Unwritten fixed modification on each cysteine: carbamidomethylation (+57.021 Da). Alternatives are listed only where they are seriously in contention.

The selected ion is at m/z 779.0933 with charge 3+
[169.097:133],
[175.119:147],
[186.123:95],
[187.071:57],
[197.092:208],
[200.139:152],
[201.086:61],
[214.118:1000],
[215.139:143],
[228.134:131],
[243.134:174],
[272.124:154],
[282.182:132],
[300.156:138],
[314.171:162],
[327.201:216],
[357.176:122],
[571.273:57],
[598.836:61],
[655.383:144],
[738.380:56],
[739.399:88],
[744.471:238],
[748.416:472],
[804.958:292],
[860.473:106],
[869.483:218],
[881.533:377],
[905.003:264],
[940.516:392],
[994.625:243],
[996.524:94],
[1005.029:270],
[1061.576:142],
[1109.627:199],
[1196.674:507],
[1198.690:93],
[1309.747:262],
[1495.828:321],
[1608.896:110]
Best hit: VNLEAAELGEISDIHTK(gg)LLR
How sure: near certain, 99%
Could also be: none
Modified residues: a diglycine remnant of ubiquitin on K17
Elemental formula: C101H171N29O34
Calculated monoisotopic mass: 2334.2543 Da
Error: +1.6 ppm
Neutral mass: 2334.258 Da
Order not fixed by the main ion series: V1-N2, G9-E10, T16-L19
Fragment matches:
| m/z | ion |
|---|---|
| 175.119 | y1 |
| 186.123 | a2 |
| 187.071 | GE internal |
| 197.092 | b2-NH3 |
| 200.139 | NL-CO internal |
| 201.086 | EA internal |
| 214.118 | b2 |
| 215.139 | LE-CO internal |
| 228.134 | NL internal |
| 243.134 | LE internal |
| 272.124 | EAA internal |
| 300.156 | ELG internal |
| 314.171 | LEA internal |
| 327.201 | b3 |
| 357.176 | NLE internal |
| 598.836 | y9++ |
| 655.383 | y10++ |
| 739.399 | y12-H2O++ |
| 744.471 | y5 |
| 748.416 | y12++ |
| 804.958 | y13++ |
| 860.473 | y14-H2O++ |
| 869.483 | y14++ |
| 881.533 | y6 |
| 905.003 | y15++ |
| 940.516 | y16++ |
| 994.625 | y7 |
| 996.524 | y17-NH3++ |
| 1005.029 | y17++ |
| 1061.576 | y18++ |
| 1109.627 | y8 |
| 1196.674 | y9 |
| 1309.747 | y10 |
| 1495.828 | y12 |
| 1608.896 | y13 |

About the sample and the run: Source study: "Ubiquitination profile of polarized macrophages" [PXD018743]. Organism: Mus musculus. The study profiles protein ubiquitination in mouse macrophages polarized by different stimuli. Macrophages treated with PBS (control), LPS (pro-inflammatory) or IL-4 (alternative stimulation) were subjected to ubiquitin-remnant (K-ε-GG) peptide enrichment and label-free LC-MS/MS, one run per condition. Recorded for this sample: material: macrophages; treatment: interleukin-4; extract: K-ε-GG ubiquitin remnant peptide enrichment. Proteins were proteolysed with trypsin. Spectra from Q Exactive, fragmentation method HCD.